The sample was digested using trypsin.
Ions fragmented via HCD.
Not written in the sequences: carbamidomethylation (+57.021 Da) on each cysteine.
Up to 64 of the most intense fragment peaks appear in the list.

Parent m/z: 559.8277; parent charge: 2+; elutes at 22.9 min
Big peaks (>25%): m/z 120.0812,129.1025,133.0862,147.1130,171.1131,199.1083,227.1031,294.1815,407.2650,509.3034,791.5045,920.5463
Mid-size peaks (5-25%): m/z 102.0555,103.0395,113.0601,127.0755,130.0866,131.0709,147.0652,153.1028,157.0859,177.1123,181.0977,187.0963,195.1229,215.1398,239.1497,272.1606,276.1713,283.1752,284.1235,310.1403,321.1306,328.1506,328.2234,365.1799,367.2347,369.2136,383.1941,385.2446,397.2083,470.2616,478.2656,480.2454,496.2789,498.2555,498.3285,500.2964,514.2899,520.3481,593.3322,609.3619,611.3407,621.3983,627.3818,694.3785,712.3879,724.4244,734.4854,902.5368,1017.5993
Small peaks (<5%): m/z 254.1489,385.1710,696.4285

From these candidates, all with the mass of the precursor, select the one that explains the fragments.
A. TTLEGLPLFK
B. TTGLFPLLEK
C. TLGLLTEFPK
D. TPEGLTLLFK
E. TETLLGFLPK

D
Matched b and y ions per candidate: 6 for A, 3 for B, 7 for C, 15 for D and 3 for E.

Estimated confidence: very high, 99%
Assignments: immonium E = 102.06, immonium F = 120.08, y1-H2O = 129.10, y1-NH3 = 130.09, y1 = 147.11, a2 = 171.11, b2-H2O = 181.10, b2 = 199.11, int(LT) = 215.14, int(PE) = 227.10, int(GLT-H2O) = 254.15, int(GLT) = 272.16, y2-H2O = 276.17, int(PEG) = 284.12, y2 = 294.18, b3-H2O = 310.14, b3 = 328.15, int(LTL) = 328.22, b4 = 385.17, int(GLTL) = 385.24, int(PEGL) = 397.21, y3 = 407.27, a5 = 470.26, b5-H2O = 480.25, b5 = 498.26, y9-H2O 2+ = 500.30, y9 2+ = 509.30, y4 = 520.35, int(PEGLTL) = 611.34, y5 = 621.40, b7-H2O = 694.38, b7 = 712.39, y6 = 734.49, y7 = 791.50, y8-H2O = 902.54, y8 = 920.55, y9 = 1017.60